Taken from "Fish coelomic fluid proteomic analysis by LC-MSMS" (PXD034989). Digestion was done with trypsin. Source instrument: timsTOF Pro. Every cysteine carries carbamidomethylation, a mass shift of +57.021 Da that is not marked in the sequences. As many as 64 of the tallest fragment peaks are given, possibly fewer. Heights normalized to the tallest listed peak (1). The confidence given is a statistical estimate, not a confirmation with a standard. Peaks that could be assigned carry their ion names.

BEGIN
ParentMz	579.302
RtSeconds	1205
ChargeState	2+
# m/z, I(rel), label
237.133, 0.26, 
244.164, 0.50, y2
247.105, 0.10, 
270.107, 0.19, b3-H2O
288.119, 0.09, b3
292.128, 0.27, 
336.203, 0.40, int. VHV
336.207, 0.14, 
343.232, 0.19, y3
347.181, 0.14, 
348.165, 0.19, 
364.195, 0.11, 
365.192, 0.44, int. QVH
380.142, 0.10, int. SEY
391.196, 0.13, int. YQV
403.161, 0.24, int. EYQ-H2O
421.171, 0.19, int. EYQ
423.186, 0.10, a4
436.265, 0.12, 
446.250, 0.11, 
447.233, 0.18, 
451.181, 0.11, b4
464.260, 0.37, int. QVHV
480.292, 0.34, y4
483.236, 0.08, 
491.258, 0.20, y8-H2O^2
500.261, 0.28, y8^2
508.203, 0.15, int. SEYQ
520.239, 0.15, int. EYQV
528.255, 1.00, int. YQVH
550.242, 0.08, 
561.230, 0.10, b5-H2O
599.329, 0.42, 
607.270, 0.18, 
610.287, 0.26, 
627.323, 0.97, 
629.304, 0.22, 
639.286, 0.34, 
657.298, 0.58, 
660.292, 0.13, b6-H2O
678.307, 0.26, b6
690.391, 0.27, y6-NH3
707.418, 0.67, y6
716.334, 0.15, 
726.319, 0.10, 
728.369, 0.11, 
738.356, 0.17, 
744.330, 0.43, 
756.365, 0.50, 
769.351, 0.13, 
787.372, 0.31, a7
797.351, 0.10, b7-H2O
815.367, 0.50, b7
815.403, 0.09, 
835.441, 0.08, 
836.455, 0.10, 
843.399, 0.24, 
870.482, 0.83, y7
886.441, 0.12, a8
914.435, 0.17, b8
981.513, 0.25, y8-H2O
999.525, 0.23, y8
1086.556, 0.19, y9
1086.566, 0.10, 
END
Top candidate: ASEYQVHVPK - very high
Mods: none; Chemical formula: C52H80N14O16; Backbone bonds with an ion: 7 of 9; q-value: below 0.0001; Order taken from the database: Q5-V6, P9-K10